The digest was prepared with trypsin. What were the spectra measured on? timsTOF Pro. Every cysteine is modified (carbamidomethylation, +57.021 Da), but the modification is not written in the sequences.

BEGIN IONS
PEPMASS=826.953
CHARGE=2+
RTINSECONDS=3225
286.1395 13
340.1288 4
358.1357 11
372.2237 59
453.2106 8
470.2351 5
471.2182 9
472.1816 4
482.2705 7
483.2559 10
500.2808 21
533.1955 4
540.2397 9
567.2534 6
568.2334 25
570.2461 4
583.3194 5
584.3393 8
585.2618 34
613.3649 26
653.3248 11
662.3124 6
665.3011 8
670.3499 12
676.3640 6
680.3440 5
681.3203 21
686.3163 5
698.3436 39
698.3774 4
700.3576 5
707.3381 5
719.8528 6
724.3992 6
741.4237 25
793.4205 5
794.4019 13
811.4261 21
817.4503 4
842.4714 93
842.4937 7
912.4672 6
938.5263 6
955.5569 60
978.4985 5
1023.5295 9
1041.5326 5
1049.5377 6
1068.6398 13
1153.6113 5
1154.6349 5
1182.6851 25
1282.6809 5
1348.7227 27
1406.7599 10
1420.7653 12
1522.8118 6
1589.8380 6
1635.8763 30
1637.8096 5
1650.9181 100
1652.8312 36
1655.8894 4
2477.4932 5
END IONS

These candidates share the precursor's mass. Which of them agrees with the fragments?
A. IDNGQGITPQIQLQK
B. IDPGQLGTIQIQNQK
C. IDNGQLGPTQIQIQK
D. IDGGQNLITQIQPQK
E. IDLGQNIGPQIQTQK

Result: D, IDGGQNLITQIQPQK.

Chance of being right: 0.99
Labelled peaks:
b3	286.1395
internal DGGQ	358.1357
y3	372.2237
b5-H2O	453.2106
b5	471.2182
y4-H2O	482.2705
y4-NH3	483.2559
y4	500.2808
b6-H2O	567.2534
b6-NH3	568.2334
b6	585.2618
y5	613.3649
a7	670.3499
b7-NH3	681.3203
b7	698.3436
y6-NH3	724.3992
y6	741.4237
b8-H2O	793.4205
b8-NH3	794.4019
b8	811.4261
y7	842.4714
y8-NH3	938.5263
y8	955.5569
y9	1068.6398
b11	1153.6113
y10	1182.6851
y13-H2O	1406.7599